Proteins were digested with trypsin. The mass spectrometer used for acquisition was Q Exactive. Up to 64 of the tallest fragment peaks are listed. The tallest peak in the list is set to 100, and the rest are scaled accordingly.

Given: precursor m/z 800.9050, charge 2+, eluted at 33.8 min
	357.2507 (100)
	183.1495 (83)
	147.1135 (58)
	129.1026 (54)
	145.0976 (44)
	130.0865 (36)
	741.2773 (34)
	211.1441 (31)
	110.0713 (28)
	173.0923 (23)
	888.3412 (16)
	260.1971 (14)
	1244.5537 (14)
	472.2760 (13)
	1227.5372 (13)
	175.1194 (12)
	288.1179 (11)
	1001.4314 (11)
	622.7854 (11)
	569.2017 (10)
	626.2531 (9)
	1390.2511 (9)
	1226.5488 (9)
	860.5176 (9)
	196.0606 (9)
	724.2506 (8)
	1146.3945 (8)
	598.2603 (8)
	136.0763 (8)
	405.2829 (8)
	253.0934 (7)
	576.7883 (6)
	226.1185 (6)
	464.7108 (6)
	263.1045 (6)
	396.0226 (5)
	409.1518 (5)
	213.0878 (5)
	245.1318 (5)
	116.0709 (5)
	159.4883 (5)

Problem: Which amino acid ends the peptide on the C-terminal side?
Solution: Lysine, symbol K.

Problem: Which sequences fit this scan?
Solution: TADSNHDFLKDPIK, very high, 99%

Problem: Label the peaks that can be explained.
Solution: y1 +K at 147.1135, y2 +I at 260.1971, y3 +P at 357.2507, y4 +D at 472.2760, y7 +FLK at 860.5176, b2 +TA at 173.0923, b3 +D at 288.1179, b6 +SNH at 626.2531, b7 +D at 741.2773, b8 +F at 888.3412, b9 +L at 1001.4314, b11 +KD at 1244.5537, b11++ at 622.7854, y1-H2O at 129.1026, y1-NH3 at 130.0865, b7-NH3 at 724.2506, b11-H2O at 1226.5488, b11-NH3 at 1227.5372, a2 at 145.0976, a6 at 598.2603, internal PI-CO at 183.1495, internal PI at 211.1441, internal DP at 213.0878, internal HD at 253.0934, internal DF at 263.1045, imm. H at 110.0713

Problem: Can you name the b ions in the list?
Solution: b2, b3, b6, b7, b8, b9 and b11.

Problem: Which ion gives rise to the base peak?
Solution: The signal at m/z 357.2507 corresponds to y3, namely the last 3 residues (PIK), charge 1+.